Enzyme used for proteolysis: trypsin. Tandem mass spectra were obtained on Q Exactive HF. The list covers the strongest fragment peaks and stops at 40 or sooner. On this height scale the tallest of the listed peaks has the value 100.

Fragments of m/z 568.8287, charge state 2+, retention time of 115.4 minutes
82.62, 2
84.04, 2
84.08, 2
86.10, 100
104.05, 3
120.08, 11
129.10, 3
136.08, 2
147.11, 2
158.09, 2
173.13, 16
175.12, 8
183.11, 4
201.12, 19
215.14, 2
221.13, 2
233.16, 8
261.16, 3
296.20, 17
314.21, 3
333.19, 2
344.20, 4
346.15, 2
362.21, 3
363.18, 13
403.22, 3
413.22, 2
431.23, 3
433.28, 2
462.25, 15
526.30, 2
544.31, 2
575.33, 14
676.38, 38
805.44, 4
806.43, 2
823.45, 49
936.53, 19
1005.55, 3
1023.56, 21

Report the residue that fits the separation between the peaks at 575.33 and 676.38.
Here the gap is 101.05, a match for threonine (T) with its residue mass of 101.05.

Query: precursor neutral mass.
It comes to 1135.643 Da, via (m/z − 1.00728) × 2.

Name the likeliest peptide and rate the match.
{"ISIFTLVGMR": 0.99}

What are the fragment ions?
175.12,y1
363.18,y3
462.25,y4
575.33,y5
676.38,y6
823.45,y7
936.53,y8
1023.56,y9
201.12,b2
314.21,b3
158.09,y1-NH3
346.15,y3-NH3
805.44,y7-H2O
403.22,y7-H2O++
1005.55,y9-H2O
183.11,b2-H2O
296.20,b3-H2O
544.31,b5-H2O
173.13,a2
215.14,internal TL
233.16,internal IF-CO
261.16,internal IF
344.20,internal IFT-H2O
362.21,internal IFT
86.10,immonium L/I
104.05,immonium M
120.08,immonium F

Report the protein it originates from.
Flotillin-like protein FloA (floA, A0ABM5LZ58), residues 41 to 50.